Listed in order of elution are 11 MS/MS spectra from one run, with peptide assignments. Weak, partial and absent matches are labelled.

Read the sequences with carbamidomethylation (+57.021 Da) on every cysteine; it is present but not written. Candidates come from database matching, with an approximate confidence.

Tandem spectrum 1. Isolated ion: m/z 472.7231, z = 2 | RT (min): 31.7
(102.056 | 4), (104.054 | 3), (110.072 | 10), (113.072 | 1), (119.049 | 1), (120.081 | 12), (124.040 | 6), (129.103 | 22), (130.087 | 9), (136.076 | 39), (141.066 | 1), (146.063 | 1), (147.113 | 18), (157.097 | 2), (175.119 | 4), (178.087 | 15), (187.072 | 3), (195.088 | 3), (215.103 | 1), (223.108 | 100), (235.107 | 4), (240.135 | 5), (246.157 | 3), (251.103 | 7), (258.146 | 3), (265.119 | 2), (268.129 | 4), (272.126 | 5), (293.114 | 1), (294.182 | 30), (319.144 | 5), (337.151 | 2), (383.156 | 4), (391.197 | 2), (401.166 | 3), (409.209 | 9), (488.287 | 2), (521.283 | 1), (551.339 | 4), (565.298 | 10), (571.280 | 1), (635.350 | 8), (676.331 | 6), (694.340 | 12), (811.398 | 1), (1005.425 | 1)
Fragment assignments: y1 = 147.113 | y2 = 294.182 | y3 = 409.209 | y5 = 565.298 | y6 = 694.340 | b2 = 251.103 | y1-18 = 129.103 | y1-17 = 130.087 | y3-18 = 391.197 | y6-18 = 676.331 | a2 = 223.108 | int. GV = 157.097 | int. EG = 187.072 | int. VD = 215.103 | int. YE-28 = 265.119 | int. GVD = 272.126 | int. YE = 293.114 | int. EGVD = 401.166 | imm E = 102.056 | imm F = 120.081 | imm Y = 136.076
Peptide: SYEGVDFK 99%
Mods: none
Order not shown by the fragments: S1-Y2, G4-V5

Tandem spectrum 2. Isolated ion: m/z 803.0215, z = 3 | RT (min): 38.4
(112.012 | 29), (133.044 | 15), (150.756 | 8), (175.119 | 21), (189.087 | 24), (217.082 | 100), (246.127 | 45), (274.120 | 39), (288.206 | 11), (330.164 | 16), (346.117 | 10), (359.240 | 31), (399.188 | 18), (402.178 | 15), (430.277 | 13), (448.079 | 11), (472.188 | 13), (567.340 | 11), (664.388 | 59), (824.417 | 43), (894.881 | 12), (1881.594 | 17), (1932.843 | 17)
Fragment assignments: y1 = 175.119 | y2 = 288.206 | y3 = 359.240 | y4 = 430.277 | y5 = 567.340 | y6 = 664.388 | y7 = 824.417 | b2 = 217.082 | b3 = 330.164 | b4-18 = 472.188 | a2 = 189.087 | int. IC-28 = 246.127 | int. IC = 274.120 | int. QCG = 346.117 | int. CIQ = 402.178 | imm C(cam) = 133.044
Peptide: SEICIQCGQCTM(ox)VCPHAAIR 90%
Mods: oxidation on M12
Order not shown by the fragments: S1-E2, C4-V13

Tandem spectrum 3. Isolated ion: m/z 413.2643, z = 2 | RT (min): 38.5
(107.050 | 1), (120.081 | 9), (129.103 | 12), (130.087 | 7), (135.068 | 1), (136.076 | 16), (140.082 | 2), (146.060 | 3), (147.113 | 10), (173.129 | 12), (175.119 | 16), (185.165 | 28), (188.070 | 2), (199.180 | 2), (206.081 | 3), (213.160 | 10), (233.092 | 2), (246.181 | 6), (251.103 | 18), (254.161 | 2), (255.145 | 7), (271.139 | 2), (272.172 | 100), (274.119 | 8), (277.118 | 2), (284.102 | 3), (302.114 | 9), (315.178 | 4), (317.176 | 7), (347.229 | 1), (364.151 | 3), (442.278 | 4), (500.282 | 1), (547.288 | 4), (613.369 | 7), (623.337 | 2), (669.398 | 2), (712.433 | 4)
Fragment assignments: y1 = 175.119 | y2 = 272.172 | y4 = 500.282 | y5 = 613.369 | y6 = 712.433 | b2 = 213.160 | y2-18 = 254.161 | y2-17 = 255.145 | a2 = 185.165
Peptide: IVILDPR 99%
Mods: none
Order not shown by the fragments: L4-D5

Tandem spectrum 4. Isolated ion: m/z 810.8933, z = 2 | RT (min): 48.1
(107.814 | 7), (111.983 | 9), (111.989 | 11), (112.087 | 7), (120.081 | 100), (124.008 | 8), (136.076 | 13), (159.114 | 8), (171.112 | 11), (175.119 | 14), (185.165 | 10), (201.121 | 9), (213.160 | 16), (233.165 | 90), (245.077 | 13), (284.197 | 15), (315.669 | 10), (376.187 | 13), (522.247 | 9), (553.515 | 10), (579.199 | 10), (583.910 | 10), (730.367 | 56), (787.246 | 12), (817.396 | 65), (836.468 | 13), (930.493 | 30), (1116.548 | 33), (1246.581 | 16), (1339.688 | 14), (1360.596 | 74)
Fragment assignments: y1 = 175.119 | y6 = 730.367 | y7 = 817.396 | y8 = 930.493 | y10 = 1116.548 | y12 = 1360.596 | b3 = 376.187 | a2 = 233.165 | int. LS = 201.121 | int. DE = 245.077 | imm R-17 = 112.087 | imm F = 120.081
Peptide: FIDEGELSPEEISR 99%
Mods: none
Order not shown by the fragments: F1-I2, G5-E6, P9-S13

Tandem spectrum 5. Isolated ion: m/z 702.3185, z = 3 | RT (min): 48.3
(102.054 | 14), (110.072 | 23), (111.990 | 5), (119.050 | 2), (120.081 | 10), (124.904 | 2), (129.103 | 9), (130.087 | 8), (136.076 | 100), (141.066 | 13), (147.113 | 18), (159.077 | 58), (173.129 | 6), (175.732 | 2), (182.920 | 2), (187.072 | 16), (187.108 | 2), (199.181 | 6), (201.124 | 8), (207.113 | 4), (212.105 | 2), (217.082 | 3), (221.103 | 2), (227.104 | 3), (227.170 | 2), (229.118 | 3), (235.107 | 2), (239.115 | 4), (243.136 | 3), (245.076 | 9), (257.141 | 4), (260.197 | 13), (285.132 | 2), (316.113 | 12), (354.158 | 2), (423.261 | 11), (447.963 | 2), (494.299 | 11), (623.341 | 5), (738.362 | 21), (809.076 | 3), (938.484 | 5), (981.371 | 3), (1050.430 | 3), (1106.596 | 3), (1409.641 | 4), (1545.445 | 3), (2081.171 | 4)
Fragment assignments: y1 = 147.113 | y2 = 260.197 | y3 = 423.261 | y4 = 494.299 | y5 = 623.341 | y6 = 738.362 | y8 = 938.484 | b2 = 187.072 | y1-18 = 129.103 | y1-17 = 130.087 | a2 = 159.077 | int. SL-28 = 173.129 | int. SL = 201.124 | int. AY-28 = 207.113 | int. SE = 217.082 | int. HT-18 = 221.103 | int. LD = 229.118 | int. AY = 235.107 | int. HT = 239.115 | int. DE = 245.076 | int. DEA = 316.113 | imm E = 102.054 | imm H = 110.072 | imm F = 120.081 | imm Y = 136.076
Peptide: DAYSFHTSEESLDEAYLK 90%
Mods: none
Order not shown by the fragments: D1-A2, Y3-E10, S11-L12

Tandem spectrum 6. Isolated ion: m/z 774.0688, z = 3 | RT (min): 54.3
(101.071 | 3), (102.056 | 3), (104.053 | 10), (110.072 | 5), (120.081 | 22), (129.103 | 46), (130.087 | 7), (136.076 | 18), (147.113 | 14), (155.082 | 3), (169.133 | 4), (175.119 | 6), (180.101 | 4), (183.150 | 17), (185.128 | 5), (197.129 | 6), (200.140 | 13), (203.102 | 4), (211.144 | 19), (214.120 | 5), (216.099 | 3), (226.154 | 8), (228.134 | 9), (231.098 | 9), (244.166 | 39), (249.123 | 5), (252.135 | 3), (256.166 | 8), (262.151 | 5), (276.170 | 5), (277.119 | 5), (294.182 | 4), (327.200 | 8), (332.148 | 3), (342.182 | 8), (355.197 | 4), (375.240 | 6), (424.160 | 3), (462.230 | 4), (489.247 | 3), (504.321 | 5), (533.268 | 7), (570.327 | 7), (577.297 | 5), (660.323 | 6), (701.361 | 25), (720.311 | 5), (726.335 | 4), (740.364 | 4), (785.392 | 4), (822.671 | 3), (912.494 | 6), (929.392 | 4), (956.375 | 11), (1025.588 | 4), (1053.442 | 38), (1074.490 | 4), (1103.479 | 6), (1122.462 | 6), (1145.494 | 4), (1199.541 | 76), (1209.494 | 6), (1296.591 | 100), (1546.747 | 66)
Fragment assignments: y1 = 147.113 | y2 = 244.166 | y5 = 577.297 | y7 = 785.392 | y11 = 1199.541 | y12 = 1296.591 | b5 = 570.327 | b6 = 701.361 | y1-18 = 129.103 | y1-17 = 130.087 | y2-18 = 226.154 | y3-18 = 355.197 | b6-18^2 = 342.182 | int. PG = 155.082 | int. PI-28 = 183.150 | int. NI-28 = 200.140 | int. PI = 211.144 | int. VN = 214.120 | int. NI = 228.134 | int. FE-28 = 249.123 | int. PPG = 252.135 | int. FE = 277.119 | int. VNI = 327.200 | imm E = 102.056 | imm M = 104.053 | imm H = 110.072 | imm F = 120.081
Peptide: DKVNIMPIIPPGMEAHGFEPK 90%
Mods: none
Order not shown by the fragments: D1-I5, P7-I9, P11-E14, A15-H16, G17-E19

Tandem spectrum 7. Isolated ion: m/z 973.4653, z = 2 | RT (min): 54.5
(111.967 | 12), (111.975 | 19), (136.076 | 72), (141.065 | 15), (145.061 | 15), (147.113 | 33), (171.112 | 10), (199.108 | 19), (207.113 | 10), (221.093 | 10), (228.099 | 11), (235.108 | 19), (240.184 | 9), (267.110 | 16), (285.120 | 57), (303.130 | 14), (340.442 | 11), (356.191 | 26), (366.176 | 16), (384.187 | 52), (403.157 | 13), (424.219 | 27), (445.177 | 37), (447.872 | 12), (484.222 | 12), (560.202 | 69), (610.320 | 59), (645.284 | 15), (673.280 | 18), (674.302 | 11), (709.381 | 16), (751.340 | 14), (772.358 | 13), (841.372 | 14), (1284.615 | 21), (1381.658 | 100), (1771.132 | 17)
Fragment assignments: y1 = 147.113 | y3 = 424.219 | y5 = 610.320 | y6 = 709.381 | y11 = 1284.615 | y12 = 1381.658 | b2 = 145.061 | b4 = 303.130 | b4-18 = 285.120 | b5-18 = 384.187 | int. PT-28 = 171.112 | int. PT = 199.108 | int. PTMD = 445.177 | int. PTMDD = 560.202 | imm Y = 136.076
Peptide: GSGTVYPTMDDIVSVNYK 90%
Mods: none
Order not shown by the fragments: G1-S2, G3-T4, V5-Y6, T8-I12, S14-V15, N16-Y17

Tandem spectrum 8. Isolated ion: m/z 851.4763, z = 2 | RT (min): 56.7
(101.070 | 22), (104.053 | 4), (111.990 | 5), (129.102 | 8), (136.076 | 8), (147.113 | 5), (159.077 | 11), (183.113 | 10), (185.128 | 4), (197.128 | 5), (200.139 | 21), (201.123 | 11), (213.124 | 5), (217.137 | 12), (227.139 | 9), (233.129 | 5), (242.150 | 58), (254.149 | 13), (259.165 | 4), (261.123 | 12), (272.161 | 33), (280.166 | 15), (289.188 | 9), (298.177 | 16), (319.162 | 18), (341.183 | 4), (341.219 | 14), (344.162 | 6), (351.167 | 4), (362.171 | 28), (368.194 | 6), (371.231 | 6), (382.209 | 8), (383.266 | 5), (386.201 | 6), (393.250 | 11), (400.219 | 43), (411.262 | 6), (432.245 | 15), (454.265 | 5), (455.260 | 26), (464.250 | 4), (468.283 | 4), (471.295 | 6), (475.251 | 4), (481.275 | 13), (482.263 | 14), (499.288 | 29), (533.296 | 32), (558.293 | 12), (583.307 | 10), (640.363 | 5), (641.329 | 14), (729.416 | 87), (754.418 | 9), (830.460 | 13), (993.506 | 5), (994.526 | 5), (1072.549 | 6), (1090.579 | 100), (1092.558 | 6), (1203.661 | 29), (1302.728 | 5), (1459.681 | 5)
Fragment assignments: y1 = 147.113 | y3 = 319.162 | y4 = 432.245 | y5 = 533.296 | y7 = 729.416 | y8 = 830.460 | y10 = 1090.579 | y11 = 1203.661 | y12 = 1302.728 | b2 = 159.077 | b3 = 272.161 | b4 = 400.219 | b5 = 499.288 | y1-18 = 129.102 | b3-18 = 254.149 | b4-18 = 382.209 | b5-18 = 481.275 | b5-17 = 482.263 | a5 = 471.295 | int. VT-18 = 183.113 | int. AI = 185.128 | int. PV = 197.128 | int. VT = 201.123 | int. PY-28 = 233.129 | int. IQ = 242.150 | int. PY = 261.123 | int. TPV-18 = 280.166 | int. TPV = 298.177 | int. IQV = 341.219 | int. PYT-18 = 344.162 | int. PYT = 362.171 | int. VTIG = 371.231 | int. PVTI = 411.262 | int. PVTIG = 468.283 | int. LPYT = 475.251 | int. PYTPV = 558.293 | int. PVTIGD = 583.307 | imm Q = 101.070 | imm Y = 136.076
Peptide: SAIQVLPYTPVTIGDK 99%
Mods: none
Order not shown by the fragments: S1-A2, P7-Y8, P10-V11, G14-D15

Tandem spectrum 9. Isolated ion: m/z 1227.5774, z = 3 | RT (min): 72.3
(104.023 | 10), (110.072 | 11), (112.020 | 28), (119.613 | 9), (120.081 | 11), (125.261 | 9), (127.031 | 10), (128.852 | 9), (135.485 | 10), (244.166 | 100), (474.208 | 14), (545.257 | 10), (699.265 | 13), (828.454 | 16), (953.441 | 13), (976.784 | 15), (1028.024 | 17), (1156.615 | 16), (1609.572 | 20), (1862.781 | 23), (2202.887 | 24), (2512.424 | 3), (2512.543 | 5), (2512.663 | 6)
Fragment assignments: y2 = 244.166 | y5 = 545.257 | y8 = 828.454 | y11 = 1156.615 | b5 = 474.208 | b9 = 953.441 | imm H = 110.072 | imm F = 120.081
Peptide: DGGMIQHITYPDDFM(ox)SQQETTISQIVALADDPK 55%

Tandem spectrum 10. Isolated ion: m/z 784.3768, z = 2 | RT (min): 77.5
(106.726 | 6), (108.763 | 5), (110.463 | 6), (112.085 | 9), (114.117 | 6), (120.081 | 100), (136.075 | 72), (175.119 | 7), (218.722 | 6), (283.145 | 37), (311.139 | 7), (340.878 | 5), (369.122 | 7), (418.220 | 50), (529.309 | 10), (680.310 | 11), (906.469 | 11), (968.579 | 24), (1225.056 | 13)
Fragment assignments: y1 = 175.119 | y3 = 418.220 | y5 = 680.310 | b2 = 311.139 | a2 = 283.145 | imm F = 120.081 | imm Y = 136.075
Peptide: YFMGYLLFDGWR 90%
Mods: none
Order not shown by the fragments: Y1-F2, M3-L7, F8-D9, G10-W11

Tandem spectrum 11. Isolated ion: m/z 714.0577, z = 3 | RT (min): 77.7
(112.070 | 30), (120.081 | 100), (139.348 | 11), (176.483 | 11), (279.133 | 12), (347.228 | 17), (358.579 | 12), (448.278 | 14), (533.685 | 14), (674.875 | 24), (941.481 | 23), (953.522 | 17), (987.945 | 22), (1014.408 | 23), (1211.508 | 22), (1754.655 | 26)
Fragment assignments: y3 = 347.228 | y9 = 953.522 | b8 = 941.481 | imm F = 120.081
Peptide: LKNDEILDFVSSALTFTVK 60%

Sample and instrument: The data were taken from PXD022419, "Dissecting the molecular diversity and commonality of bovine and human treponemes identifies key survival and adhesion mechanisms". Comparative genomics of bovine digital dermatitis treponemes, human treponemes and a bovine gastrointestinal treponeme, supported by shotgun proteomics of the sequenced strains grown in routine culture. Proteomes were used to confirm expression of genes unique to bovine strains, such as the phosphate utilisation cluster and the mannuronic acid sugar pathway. Sample details: organism: Treponema pedis; material: cell pellet. The digest was prepared with trypsin. The instrument was Q Exactive.